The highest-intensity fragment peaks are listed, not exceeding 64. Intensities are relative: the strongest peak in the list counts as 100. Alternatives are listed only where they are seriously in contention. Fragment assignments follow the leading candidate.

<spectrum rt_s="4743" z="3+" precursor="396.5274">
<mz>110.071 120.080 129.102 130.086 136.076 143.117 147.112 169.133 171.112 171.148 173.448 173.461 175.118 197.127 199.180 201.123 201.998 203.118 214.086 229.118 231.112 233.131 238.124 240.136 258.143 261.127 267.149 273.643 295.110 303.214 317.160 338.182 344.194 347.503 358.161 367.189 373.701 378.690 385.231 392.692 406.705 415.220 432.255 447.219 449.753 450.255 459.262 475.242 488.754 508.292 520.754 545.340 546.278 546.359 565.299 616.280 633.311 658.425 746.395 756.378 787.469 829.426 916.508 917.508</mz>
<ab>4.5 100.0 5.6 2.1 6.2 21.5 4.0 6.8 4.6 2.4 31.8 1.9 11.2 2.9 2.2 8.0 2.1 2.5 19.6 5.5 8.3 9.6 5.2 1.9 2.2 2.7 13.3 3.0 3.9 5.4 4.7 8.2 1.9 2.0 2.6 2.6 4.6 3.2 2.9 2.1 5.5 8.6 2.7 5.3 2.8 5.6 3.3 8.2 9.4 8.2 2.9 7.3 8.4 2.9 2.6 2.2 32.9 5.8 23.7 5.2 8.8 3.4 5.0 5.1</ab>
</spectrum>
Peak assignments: y1 +R at 175.118, y2 +Y at 338.182, y3 +H at 475.242, y3 2+ at 238.124, y4 +A at 546.278, y4 2+ at 273.643, y5 +S at 633.311, y5 2+ at 317.160, y6 +L at 746.395, y6 2+ at 373.701, y7 2+ +M(+15.99) at 447.219, y8 2+ +F at 520.754, y8 3+ at 347.503, y5-NH3 at 616.280, y7-CH4SO at 829.426, y7-CH4SO 2+ at 415.220, y8-CH4SO 2+ at 488.754, a2 at 267.149, int(LS) at 201.123, int(M(+15.99)L-CO) at 233.131, int(M(+15.99)L) at 261.127, int(FM(+15.99)) at 295.110, immonium H at 110.071, immonium F at 120.080, immonium Y at 136.076
Possible sequences:
1) FFM(+15.99)LSAHYR (0.99)
Calculated mass: 1186.5594 Da
Precursor error: +0.9 ppm
Bond coverage: 8 of 8
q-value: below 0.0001
Precursor neutral mass: 1186.560 Da

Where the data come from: Recorded for this sample: material: cell lysate; treatment: vehicle (DMSO); time: 4 h. Proteolysis was carried out with trypsin. Instrument | Orbitrap Fusion.